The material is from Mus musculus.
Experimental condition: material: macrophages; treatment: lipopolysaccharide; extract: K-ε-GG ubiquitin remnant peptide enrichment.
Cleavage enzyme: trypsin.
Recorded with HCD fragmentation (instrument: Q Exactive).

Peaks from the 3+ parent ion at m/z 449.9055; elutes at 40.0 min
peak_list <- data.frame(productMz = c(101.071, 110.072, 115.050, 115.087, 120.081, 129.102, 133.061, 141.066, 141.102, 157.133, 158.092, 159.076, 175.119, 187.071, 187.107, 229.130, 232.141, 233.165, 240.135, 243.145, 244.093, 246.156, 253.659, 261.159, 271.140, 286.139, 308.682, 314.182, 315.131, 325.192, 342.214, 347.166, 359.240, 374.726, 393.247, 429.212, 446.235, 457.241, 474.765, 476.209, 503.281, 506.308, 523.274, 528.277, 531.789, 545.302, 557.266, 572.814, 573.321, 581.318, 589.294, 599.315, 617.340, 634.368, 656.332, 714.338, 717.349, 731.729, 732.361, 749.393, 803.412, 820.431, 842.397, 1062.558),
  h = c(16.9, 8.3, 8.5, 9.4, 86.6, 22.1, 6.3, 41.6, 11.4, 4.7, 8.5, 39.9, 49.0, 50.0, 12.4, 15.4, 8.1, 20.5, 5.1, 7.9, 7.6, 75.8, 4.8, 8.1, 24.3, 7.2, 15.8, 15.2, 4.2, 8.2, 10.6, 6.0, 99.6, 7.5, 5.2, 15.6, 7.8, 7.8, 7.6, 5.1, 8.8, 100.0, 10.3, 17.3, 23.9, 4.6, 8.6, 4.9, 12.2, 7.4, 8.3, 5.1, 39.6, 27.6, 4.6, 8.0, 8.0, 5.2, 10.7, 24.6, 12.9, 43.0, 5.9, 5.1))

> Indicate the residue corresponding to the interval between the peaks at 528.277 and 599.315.
Gap: 71.038 | Match: alanine (A) | Residue mass: 71.037

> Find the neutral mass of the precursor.
1346.695 Da, which is the difference m/z − 1.00728 multiplied by 3.

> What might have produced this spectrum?
1) ADVK(gg)ADQFIAR, probability 0.99

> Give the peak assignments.
101.071 = Imm-Q | 120.081 = Imm-F | 158.092 = y1-NH3+ | 159.076 = a2+ | 175.119 = y1+ | 187.071 = b2+ | 229.130 = y2-NH3+ | 233.165 = int(FI-CO) | 244.093 = int(DQ) | 246.156 = y2+ | 253.659 = y4++ | 261.159 = int(FI) | 286.139 = b3+ | 314.182 = int(K(gg)A) | 315.131 = int(ADQ) | 342.214 = y3-NH3+ | 359.240 = y3+ | 457.241 = int(DVK(gg)) | 506.308 = y4+ | 523.274 = y8-NH3++ | 528.277 = b4+ | 531.789 = y8++ | 557.266 = int(K(gg)ADQ) | 572.814 = y9-NH3++ | 581.318 = y9++ | 599.315 = b5+ | 617.340 = y5-NH3+ | 634.368 = y5+ | 714.338 = b6+ | 732.361 = y6-NH3+ | 749.393 = y6+ | 803.412 = y7-NH3+ | 820.431 = y7+ | 842.397 = b7+

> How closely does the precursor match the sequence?
Computed m/z 449.9054, giving +0.3 ppm error.

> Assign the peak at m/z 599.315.
m/z 599.315 is due to b5+, that is, the first 5 residues (ADVKA), charge 1+.

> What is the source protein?
E3 ubiquitin-protein ligase RNF213 (Rnf213, E9Q555), residues 3158 to 3168.